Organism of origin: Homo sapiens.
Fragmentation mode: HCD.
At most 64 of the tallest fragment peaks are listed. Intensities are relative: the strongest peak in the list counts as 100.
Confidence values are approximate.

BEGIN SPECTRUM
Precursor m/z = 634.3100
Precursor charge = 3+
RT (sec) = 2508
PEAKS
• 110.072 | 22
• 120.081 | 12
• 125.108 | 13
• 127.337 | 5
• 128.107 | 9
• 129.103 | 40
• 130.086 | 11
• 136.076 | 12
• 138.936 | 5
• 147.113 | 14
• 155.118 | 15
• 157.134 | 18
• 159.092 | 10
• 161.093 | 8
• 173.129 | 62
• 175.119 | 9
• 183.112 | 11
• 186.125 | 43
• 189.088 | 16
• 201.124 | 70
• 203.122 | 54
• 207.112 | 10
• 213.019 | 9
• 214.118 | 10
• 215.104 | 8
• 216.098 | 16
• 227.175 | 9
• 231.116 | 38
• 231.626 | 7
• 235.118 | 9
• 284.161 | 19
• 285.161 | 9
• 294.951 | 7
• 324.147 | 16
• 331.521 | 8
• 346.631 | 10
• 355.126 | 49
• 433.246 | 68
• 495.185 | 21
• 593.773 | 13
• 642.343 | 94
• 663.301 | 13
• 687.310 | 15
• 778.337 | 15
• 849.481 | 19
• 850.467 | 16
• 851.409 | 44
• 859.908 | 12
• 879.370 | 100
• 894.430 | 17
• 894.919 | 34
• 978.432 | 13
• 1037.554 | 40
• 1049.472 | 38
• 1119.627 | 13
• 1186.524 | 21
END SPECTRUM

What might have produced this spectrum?
LSTNLWHAVTDDDTGQK (confidence 0.99)

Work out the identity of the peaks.
imm(H) (110.072), y1-H2O (129.103), y1-NH3 (130.086), y1 (147.113), imm(W) (159.092), a2 (173.129), b2-H2O (183.112), b2 (201.124), b3-H2O (284.161), y4 (433.246), y11++ (593.773), y6 (663.301), y7 (778.337), y8 (879.370), y16++ (894.430), y9 (978.432), y10 (1049.472), y11 (1186.524)

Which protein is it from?
Tectonin beta-propeller repeat-containing protein 2 (TECPR2, O15040), residues 693 to 709.

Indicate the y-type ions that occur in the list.
y1, y4, y6, y7, y8, y9, y10, y11 and y16.

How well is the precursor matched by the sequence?
By calculation the m/z is 634.3060, which means an error of +6.3 ppm.

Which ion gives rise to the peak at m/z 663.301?
m/z 663.301 is identified as y6, representing the last 6 residues (DDTGQK), charge 1+.